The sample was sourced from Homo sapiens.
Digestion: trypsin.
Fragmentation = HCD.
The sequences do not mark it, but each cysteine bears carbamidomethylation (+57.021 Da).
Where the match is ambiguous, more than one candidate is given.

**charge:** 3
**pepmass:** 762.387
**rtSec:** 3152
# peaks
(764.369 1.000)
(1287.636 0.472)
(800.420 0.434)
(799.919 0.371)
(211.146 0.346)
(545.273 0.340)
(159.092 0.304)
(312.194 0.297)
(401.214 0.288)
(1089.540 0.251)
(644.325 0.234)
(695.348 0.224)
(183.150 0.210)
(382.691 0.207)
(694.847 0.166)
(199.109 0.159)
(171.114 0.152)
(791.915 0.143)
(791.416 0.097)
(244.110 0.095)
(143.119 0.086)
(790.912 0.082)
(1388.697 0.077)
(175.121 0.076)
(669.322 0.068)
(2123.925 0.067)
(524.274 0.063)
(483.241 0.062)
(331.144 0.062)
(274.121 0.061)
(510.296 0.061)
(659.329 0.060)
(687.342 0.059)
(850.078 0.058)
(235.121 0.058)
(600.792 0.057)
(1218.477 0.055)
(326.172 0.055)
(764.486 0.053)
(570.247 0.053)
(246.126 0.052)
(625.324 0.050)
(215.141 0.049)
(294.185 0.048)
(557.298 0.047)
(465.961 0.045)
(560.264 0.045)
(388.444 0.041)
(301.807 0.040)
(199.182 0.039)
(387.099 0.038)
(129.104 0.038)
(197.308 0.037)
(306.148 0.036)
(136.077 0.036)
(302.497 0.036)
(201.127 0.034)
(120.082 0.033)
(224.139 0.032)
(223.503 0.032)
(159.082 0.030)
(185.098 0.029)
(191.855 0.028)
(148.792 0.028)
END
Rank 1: VASWGWPLTPTPLDPHEPER
Confidence: probable, 90%
Modified residues: none; Elemental formula: C106H153N27O30; Calculated monoisotopic mass: 2284.1277 Da; Explained intensity: 85%; Bonds covered: 8 of 19; Taxon: Homo sapiens; Stretches of unproven order: V1-A2, S3-W6, P7-L8, P10-T11, P12-D14, P15-E17, P18-E19
Peak identities:
  175.121 y1 +R
  401.214 y3 +PE
  764.369 y6 +PHE
  382.691 y6^2
  1089.540 y9 +PLD
  545.273 y9^2
  1287.636 y11 +PT
  644.325 y11^2
  1388.697 y12 +T
  694.847 y12^2
  799.919 y14^2 +PL
  171.114 b2 +VA
  790.912 y14-H2O^2
  791.416 y14-NH3^2
  483.241 b5-H2O
  669.322 b6-H2O
  143.119 a2
  183.150 int(PL-CO)
  199.109 int(TP)
  211.146 int(PL)
  215.141 int(LT)
  235.121 int(PH)
  244.110 int(WG)
  246.126 int(SW-CO)
  274.121 int(SW)
  294.185 int(PLT-H2O)
  312.194 int(PLT)
  326.172 int(PLD)
  331.144 int(SWG)
  510.296 int(PLTPT)
  524.274 int(PTPLD)
  159.092 immonium W
  695.348 y12^2 isotope
  791.915 y14-NH3^2 isotope
  800.420 y14^2 isotope